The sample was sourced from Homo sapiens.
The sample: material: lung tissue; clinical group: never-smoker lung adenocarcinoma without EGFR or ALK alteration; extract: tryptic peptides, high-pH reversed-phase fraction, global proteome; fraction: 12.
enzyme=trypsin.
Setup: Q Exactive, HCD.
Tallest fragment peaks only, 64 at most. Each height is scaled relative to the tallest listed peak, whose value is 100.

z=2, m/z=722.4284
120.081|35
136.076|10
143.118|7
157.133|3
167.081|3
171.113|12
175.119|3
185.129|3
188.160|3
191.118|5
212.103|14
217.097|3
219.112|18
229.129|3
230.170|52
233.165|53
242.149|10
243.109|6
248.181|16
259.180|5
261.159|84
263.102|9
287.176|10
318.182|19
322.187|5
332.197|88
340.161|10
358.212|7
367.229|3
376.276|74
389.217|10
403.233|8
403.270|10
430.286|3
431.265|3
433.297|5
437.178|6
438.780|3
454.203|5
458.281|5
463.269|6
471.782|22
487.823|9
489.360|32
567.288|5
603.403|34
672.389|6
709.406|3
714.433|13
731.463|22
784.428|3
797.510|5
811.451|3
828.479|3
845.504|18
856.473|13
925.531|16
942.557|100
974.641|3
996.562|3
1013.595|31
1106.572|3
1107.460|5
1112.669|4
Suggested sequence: LFAVAPNQNLK[+229.1629]
Chance of being right: 99%
Elemental formula: C64[13C]4H111N16[15N]O17 | Monoisotopic mass: 1442.8448 Da | Mass error: -1.8 ppm | Explained intensity: 83% | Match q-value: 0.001 | From protein: Collagen alpha-2(VI) chain (COL6A2, P12110) | Position in protein: 187-197 | Organism: Homo sapiens | Neutral mass: 1442.842 Da
Ion assignments: 376.276 is y1+; 489.360 is y2+; 603.403 is y3+; 731.463 is y4+; 845.504 is y5+; 942.557 is y6+; 471.782 is y6++; 1013.595 is y7+; 1112.669 is y8+; 261.159 is b2+; 332.197 is b3+; 431.265 is b4+; 714.433 is y4-NH3+; 828.479 is y5-NH3+; 925.531 is y6-NH3+; 463.269 is y6-NH3++; 996.562 is y7-NH3+; 233.165 is a2+; 403.270 is a4+; 143.118 is int(AV-CO); 171.113 is int(AV); 191.118 is int(FA-CO); 212.103 is int(PN); 219.112 is int(FA); 242.149 is int(AVA); 243.109 is int(NQ); 318.182 is int(FAV); 340.161 is int(PNQ); 389.217 is int(FAVA); 454.203 is int(PNQN); 567.288 is int(PNQNL); 120.081 is imm. F; 230.170 is whole tag